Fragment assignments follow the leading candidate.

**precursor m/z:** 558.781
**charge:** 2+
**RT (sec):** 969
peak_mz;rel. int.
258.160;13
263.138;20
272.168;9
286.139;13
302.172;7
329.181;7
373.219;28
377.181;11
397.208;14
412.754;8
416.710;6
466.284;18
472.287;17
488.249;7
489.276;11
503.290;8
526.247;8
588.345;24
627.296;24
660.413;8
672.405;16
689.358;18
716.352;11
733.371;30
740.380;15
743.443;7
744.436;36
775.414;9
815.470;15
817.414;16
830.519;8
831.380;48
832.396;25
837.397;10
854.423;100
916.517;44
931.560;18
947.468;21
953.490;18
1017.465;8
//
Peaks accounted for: 397.21 = y3 +SYK, 526.25 = y4 +E, 627.30 = y5 +T, 740.38 = y6 +L, 854.42 = y7 +N, 953.49 = y8 +V, 263.14 = b2 +YV, 377.18 = b3 +N, 837.40 = y7-NH3, 329.18 = internal NLT
Peptide: YVNLTESYK 0.99
Modifications: none; Chemical formula: C51H77N11O17; Calculated mass: 1115.5499 Da; Cleavages seen: 6 of 8; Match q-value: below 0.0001; From protein: CTP synthase (pyrG, Q1DDB7); Residues: 302-310; Measured neutral mass: 1115.547 Da; Stretches of unproven order: S7-K9

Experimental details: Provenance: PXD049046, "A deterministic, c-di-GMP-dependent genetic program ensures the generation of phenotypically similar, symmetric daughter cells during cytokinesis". Taxon: Myxococcus xanthus. Experimental condition: material: cells; treatment: biotin 100 µM and cephalexin 35 µg/ml; time: 4 h; medium: 1% CTT liquid medium; extract: streptavidin enrichment of biotinylated proteins, on-bead tryptic digest. The protease here was trypsin. The spectra come from Orbitrap Exploris 480, and fragmentation was by HCD.